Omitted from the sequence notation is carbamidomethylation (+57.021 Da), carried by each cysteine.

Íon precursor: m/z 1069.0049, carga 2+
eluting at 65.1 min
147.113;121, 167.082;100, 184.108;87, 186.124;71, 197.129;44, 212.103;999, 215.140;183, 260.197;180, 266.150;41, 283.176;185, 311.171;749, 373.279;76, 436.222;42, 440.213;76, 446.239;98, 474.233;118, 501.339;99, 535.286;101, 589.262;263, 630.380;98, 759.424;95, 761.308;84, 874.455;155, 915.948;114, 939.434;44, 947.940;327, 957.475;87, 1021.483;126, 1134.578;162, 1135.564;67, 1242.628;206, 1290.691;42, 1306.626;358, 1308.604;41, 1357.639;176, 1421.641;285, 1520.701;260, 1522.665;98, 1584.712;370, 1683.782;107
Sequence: EIPNVYDGDLM(ox)DEEQILK (near certain)
Chemical formula: C92H145N21O35S
Backbone bonds with an ion: 14 of 17
Source protein: Hulk, isoform F (hlk, E1JGY6)
Organism: Drosophila melanogaster
Residues whose order the peaks leave open: E1-I2, P3-N4, G8-D9
Peak labels:
147.113;121 "y1", 167.082;100 "unknown", 184.108;87 "internal-PN-CO", 186.124;71 "unknown", 197.129;44 "unknown", 212.103;999 "internal-PN", 215.140;183 "a2", 260.197;180 "y2", 266.150;41 "unknown", 283.176;185 "unknown", 311.171;749 "internal-PNV", 373.279;76 "y3", 436.222;42 "b4-H2O", 440.213;76 "unknown", 446.239;98 "unknown", 474.233;118 "internal-PNVY", 501.339;99 "y4", 535.286;101 "b5-H2O", 589.262;263 "internal-PNVYD", 630.380;98 "y5", 759.424;95 "y6", 761.308;84 "unknown", 874.455;155 "y7", 915.948;114 "y16-CH4SO++", 939.434;44 "y16-NH3++", 947.940;327 "y16++", 957.475;87 "unknown", 1021.483;126 "y8", 1134.578;162 "y9", 1135.564;67 "unknown", 1242.628;206 "y11-CH4SO", 1290.691;42 "unknown", 1306.626;358 "y11", 1308.604;41 "unknown", 1357.639;176 "y12-CH4SO", 1421.641;285 "y12", 1520.701;260 "unknown", 1522.665;98 "unknown", 1584.712;370 "y13", 1683.782;107 "y14"

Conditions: The sample under study is from Drosophila melanogaster. Conditions of this sample: material: flight muscle. Protein cleavage by trypsin. Mass spectrometer: Q Exactive HF. Fragmentation method: HCD.